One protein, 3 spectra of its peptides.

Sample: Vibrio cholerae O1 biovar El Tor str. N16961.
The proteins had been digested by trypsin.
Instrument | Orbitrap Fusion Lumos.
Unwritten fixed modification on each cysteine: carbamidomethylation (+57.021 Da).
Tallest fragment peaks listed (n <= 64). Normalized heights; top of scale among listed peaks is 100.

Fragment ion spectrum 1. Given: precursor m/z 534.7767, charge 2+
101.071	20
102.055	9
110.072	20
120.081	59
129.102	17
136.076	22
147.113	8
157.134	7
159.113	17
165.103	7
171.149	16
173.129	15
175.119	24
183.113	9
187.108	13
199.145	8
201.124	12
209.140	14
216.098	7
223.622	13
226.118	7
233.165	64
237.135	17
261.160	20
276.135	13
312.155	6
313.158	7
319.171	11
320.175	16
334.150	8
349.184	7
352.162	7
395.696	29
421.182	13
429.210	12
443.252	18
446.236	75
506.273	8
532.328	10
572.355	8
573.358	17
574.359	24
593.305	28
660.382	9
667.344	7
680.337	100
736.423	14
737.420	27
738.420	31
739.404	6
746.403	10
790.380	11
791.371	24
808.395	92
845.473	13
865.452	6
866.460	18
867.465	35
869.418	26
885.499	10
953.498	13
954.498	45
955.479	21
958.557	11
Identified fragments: 175.119 -> y1 | 349.184 -> y3 | 446.236 -> y4 | 223.622 -> y4^2 | 593.305 -> y5 | 680.337 -> y6 | 808.395 -> y7 | 261.160 -> b2 | 429.210 -> y4-17 | 791.371 -> y7-17 | 395.696 -> y7-18^2 | 790.380 -> b7-17 | 233.165 -> a2 | 216.098 -> int. QS | 276.135 -> int. FQ | 101.071 -> Q immonium | 120.081 -> F immonium
Proposed sequence: LFQSFPSSR (prob. 0.99)

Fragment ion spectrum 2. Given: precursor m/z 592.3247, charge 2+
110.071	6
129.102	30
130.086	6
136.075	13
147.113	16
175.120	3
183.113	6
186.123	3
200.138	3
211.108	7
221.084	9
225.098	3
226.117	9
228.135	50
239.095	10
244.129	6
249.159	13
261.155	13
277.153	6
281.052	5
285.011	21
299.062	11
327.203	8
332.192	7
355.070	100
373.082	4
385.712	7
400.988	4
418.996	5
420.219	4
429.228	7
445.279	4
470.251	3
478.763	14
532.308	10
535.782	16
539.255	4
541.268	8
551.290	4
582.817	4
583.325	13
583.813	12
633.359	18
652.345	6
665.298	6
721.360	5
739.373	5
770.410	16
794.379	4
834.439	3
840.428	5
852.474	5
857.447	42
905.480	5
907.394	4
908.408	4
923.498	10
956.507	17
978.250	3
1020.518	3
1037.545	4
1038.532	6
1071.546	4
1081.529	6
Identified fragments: 147.113 -> y1 | 261.155 -> y2 | 332.192 -> y3 | 445.279 -> y4 | 532.308 -> y5 | 633.359 -> y6 | 770.410 -> y7 | 385.712 -> y7^2 | 857.447 -> y8 | 429.228 -> y8^2 | 956.507 -> y9 | 478.763 -> y9^2 | 535.782 -> y10^2 | 228.135 -> b2 | 327.203 -> b3 | 551.290 -> b5 | 652.345 -> b6 | 739.373 -> b7 | 852.474 -> b8 | 923.498 -> b9 | 1037.545 -> b10 | 129.102 -> y1-18 | 130.086 -> y1-17 | 244.129 -> y2-17 | 840.428 -> y8-17 | 420.219 -> y8-18^2 | 470.251 -> y9-17^2 | 211.108 -> b2-17 | 721.360 -> b7-18 | 834.439 -> b8-18 | 905.480 -> b9-18 | 1020.518 -> b10-17 | 200.138 -> a2 | 583.325 -> prec-18^2 | 583.813 -> prec-17^2 | 225.098 -> int. SH | 110.071 -> H immonium
Proposed sequence: LNVSHTSIANK (prob. 0.99)

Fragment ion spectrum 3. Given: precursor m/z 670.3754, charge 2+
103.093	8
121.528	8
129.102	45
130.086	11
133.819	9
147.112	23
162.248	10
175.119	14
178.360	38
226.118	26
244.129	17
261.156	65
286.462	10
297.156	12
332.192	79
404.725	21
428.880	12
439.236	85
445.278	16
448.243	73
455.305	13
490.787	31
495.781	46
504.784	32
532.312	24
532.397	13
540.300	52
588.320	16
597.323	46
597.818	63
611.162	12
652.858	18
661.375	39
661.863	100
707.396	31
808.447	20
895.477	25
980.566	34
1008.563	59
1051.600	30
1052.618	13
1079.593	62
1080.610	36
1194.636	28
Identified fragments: 147.112 -> y1 | 261.156 -> y2 | 332.192 -> y3 | 445.278 -> y4 | 532.312 -> y5 | 707.396 -> b6 | 808.447 -> b7 | 404.725 -> b7^2 | 895.477 -> b8 | 448.243 -> b8^2 | 1008.563 -> b9 | 504.784 -> b9^2 | 1079.593 -> b10 | 540.300 -> b10^2 | 597.323 -> b11^2 | 129.102 -> y1-18 | 130.086 -> y1-17 | 244.129 -> y2-17 | 439.236 -> b8-18^2 | 495.781 -> b9-18^2 | 588.320 -> b11-18^2 | 980.566 -> a9 | 1051.600 -> a10 | 661.375 -> prec-18^2 | 661.863 -> prec-17^2
Proposed sequence: RLNVSHTSIANK (prob. 0.99)

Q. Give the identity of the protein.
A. HTH-type transcriptional regulatory protein TyrR (VC_1308, Q9KSE9).

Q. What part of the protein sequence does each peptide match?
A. LFQSFPSSR (480-488), RLNVSHTSIANK (493-504), LNVSHTSIANK (494-504).

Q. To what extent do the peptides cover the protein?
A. Out of 513 residues, 21; that is 4%.